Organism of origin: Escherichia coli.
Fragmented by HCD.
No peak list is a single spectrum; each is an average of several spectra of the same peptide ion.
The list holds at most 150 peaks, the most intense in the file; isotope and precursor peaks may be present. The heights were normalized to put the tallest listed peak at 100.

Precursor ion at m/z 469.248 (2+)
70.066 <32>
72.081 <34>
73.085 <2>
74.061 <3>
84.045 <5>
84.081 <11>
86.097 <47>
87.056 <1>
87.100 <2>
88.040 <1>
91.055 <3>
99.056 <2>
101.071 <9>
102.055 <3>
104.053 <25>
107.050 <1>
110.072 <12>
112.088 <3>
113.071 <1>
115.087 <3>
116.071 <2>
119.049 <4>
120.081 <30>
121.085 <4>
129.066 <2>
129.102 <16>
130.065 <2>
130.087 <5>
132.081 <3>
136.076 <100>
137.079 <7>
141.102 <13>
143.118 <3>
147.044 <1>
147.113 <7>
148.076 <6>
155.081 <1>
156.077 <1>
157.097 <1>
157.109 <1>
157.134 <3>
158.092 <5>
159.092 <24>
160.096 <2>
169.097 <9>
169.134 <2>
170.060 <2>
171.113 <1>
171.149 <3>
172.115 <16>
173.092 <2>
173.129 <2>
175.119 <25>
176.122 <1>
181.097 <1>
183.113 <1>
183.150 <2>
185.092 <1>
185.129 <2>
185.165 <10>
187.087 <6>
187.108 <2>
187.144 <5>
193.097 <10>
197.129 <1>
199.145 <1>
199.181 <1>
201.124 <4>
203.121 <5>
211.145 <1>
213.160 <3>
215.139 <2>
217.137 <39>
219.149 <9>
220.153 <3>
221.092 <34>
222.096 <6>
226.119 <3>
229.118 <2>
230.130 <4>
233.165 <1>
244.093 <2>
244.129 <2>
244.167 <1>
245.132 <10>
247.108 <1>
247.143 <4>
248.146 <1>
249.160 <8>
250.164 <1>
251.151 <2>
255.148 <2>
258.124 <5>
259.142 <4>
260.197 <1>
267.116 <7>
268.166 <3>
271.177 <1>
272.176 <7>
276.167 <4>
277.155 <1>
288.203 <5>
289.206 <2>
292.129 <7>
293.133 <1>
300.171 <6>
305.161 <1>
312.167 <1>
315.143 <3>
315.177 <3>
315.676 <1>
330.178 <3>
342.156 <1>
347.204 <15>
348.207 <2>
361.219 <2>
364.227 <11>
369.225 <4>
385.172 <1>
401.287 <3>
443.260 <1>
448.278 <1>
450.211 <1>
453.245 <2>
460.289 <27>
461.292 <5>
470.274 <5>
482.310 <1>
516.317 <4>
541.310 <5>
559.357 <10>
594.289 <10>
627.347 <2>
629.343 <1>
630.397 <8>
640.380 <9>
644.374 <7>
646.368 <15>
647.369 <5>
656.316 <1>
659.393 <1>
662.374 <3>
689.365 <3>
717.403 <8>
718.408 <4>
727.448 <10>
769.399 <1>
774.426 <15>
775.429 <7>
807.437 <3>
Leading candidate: YGAWLATR [confident, 99%]
PTMs: none
Calculated monoisotopic mass: 936.4818 Da
Share of listed intensity explained: 41%
Bonds covered: 7 of 7
Protein match: HTH-type transcriptional regulator GalR (galR, P03024)
Residues: 162-169
Assignments: 136.076: imm Y; 86.097: imm L/I; 221.092: b2; 460.289: y4; 175.119: y1; 159.092: imm W; 347.204: y3; 646.368: y5; 774.426: y7; 193.097: a2; 717.403: y6; 137.079: imm Y M+1; 775.429: y7 M+1; 292.129: b3; 222.096: b2 M+1; 647.369: y5 M+1; 158.092: y1-NH3; 461.292: y4 M+1; 718.408: y6 M+1; 259.142: y2-NH3; 276.167: y2; 74.061: imm T; 315.143: internal GAW; 315.177: y5-NH3++; 330.178: y3-NH3; 112.088: imm R-NH3; 348.207: y3 M+1; 87.100: imm L/I M+1; 160.096: imm W M+1; 176.122: y1 M+1; 629.343: y5-NH3; 315.676: y5-NH3++ M+1; 293.133: b3 M+1; 443.260: y4-NH3; 157.109: y1-H2O